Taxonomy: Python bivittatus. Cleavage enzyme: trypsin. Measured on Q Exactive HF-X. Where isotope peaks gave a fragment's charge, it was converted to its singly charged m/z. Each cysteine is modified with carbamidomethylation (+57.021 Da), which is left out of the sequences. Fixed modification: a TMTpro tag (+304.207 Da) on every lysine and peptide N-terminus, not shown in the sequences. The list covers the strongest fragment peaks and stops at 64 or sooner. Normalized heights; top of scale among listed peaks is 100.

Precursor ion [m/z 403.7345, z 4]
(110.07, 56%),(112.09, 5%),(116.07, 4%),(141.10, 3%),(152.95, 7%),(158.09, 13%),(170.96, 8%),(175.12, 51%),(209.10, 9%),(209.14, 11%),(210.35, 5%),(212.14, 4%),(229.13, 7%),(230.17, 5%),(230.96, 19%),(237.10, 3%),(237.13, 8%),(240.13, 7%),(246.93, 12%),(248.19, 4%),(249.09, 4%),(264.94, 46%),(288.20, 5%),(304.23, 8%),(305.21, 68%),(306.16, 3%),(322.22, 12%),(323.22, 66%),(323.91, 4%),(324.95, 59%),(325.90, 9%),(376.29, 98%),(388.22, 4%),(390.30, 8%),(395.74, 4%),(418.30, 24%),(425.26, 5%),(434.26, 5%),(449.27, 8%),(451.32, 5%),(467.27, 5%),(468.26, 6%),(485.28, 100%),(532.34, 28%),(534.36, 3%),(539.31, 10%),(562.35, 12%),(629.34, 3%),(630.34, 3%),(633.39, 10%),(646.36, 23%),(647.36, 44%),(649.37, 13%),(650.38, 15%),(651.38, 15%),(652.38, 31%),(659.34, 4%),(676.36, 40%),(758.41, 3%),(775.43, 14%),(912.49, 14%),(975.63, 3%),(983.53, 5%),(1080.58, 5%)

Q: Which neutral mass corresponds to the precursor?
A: (m/z − 1.00728) × 4 = 1610.909 Da.

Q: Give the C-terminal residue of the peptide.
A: Residue: arginine (R).

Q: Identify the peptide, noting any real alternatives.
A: LNPAHVHNHLR
Probability correct: 99%
Also possible: none in contention

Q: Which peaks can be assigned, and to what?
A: 175.12 -> y1 | 288.20 -> y2 | 425.26 -> y3 | 539.31 -> y4 | 676.36 -> y5 | 775.43 -> y6 | 388.22 -> y6^2 | 912.49 -> y7 | 983.53 -> y8 | 1080.58 -> y9 | 418.30 -> b1 | 532.34 -> b2 | 158.09 -> y1-NH3 | 659.34 -> y5-NH3 | 758.41 -> y6-NH3 | 390.30 -> a1 | 306.16 -> internal PAH | 110.07 -> immonium H | 112.09 -> immonium R-NH3 | 305.21 -> whole tag

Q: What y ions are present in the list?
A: y1, y2, y3, y4, y5, y6, y7, y8 and y9.